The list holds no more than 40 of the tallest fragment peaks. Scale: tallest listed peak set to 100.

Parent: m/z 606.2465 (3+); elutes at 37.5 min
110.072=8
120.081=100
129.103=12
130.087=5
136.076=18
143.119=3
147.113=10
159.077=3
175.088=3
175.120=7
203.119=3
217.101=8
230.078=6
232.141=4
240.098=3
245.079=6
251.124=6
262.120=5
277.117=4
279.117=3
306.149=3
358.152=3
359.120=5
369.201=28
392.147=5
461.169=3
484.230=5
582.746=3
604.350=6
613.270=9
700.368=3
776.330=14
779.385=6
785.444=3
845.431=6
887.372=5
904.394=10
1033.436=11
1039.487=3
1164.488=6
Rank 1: FNDEFMEQYEDHRG (0.99)
Calculated monoisotopic mass: 1815.7159 Da
Precursor error: +1.0 ppm
Explained intensity: 74%
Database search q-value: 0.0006
Observed mass: 1815.718 Da
Cleavage: one end was not made by the enzyme
Order not shown by the fragments: F1-N2, D3-F5, R13-G14
Identified fragments:
y2: 232.141
y3: 369.201
y4: 484.230
y5: 613.270
y6: 776.330
y7: 904.394
y8: 1033.436
y9: 1164.488
y9++: 582.746
b2: 262.120
y7-NH3: 887.372
ND internal: 230.078
DE internal: 245.079
FM-CO internal: 251.124
EF internal: 277.117
FM internal: 279.117
NDE internal: 359.120
DEF internal: 392.147
H immonium: 110.072
F immonium: 120.081
Y immonium: 136.076

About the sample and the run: The proteins had been digested by trypsin. Fragmentation was done with HCD.